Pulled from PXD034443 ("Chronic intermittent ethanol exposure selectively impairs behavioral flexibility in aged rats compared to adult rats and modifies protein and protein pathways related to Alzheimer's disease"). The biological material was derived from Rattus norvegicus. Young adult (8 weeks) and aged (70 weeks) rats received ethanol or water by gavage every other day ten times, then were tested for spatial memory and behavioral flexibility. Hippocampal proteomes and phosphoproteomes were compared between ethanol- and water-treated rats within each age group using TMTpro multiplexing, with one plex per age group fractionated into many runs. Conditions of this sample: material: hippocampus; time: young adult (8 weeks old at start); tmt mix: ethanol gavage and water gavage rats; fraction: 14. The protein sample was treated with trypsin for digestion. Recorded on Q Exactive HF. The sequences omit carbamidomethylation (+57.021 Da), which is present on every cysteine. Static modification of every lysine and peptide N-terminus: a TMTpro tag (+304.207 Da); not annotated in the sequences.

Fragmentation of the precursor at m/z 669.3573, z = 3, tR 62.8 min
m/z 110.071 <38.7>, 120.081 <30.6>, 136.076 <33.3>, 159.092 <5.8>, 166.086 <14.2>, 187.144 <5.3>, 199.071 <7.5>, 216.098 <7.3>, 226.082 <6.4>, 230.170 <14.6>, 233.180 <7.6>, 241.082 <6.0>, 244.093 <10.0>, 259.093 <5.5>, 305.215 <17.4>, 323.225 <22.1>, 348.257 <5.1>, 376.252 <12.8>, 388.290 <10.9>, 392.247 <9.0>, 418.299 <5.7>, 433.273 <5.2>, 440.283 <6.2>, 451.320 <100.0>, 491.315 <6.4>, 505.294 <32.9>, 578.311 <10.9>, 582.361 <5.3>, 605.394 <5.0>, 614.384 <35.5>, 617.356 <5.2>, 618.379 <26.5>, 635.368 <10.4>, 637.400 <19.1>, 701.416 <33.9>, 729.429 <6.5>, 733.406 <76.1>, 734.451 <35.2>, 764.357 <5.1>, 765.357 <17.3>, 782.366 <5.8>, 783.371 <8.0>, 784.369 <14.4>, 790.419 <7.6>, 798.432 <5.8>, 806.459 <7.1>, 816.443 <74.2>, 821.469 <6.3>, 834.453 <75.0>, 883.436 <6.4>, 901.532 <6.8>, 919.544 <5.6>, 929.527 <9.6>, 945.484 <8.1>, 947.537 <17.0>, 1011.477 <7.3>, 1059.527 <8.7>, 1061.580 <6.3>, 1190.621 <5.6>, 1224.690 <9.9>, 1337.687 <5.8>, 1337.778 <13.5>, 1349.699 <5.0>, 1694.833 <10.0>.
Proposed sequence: AELDTLNEDSYK
Est. probability: 99%
Elemental formula: C75[13C]14H142N16[15N]4O31; Calculated mass: 2005.0501 Da; Error: -0.0 ppm; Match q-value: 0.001; Termini: one end was not made by the enzyme; Residues whose order the peaks leave open: none
Fragment assignments:
  451.320 y1+
  614.384 y2+
  701.416 y3+
  816.443 y4+
  945.484 y5+
  1059.527 y6+
  376.252 b1+
  505.294 b2+
  618.379 b3+
  733.406 b4+
  834.453 b5+
  947.537 b6+
  1061.580 b7+
  1190.621 b8+
  798.432 y4-H2O+
  929.527 b6-H2O+
  348.257 a1+
  806.459 a5+
  919.544 a6+
  216.098 int. NE-CO
  226.082 int. NE-H2O
  244.093 int. NE
  136.076 immonium Y
  305.215 whole tag